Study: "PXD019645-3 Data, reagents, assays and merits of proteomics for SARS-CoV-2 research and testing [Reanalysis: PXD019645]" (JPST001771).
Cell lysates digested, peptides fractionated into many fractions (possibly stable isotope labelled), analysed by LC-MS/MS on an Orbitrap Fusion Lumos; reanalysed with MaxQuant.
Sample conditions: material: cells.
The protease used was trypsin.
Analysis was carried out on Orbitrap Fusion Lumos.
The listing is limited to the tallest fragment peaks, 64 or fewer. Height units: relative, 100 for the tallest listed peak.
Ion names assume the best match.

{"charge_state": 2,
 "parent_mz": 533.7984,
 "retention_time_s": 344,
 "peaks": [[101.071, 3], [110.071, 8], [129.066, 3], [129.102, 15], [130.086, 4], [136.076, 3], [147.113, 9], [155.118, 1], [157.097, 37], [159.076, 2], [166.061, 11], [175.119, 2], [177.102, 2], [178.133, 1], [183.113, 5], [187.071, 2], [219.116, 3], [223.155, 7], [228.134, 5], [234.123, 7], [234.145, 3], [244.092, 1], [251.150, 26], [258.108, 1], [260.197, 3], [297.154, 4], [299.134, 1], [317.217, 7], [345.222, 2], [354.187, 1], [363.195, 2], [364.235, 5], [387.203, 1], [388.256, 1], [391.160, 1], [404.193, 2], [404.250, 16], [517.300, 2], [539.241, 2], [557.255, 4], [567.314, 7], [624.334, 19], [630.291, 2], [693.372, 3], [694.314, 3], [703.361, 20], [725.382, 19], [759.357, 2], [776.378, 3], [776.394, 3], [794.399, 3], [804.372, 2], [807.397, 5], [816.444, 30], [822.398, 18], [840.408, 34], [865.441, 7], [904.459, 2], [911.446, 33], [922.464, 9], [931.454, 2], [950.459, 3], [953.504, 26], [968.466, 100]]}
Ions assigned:
y7	816.44
b2	251.15
y8	953.50
y6	703.36
y1-H2O	129.10
y1	147.11
immonium H	110.07
a2	223.16
b3	364.24
b7	807.40
y1-NH3	130.09
y2	260.20
immonium Q	101.07
y4	517.30
y3	388.26
Match: IHLGEEQLK
Probability: 99%
Mods: none | Molecular formula: C47H79N13O15 | Monoisotopic mass: 1065.5819 Da | Precursor error: +0.4 ppm | Intensity explained: 29% | Measured neutral mass: 1065.582 Da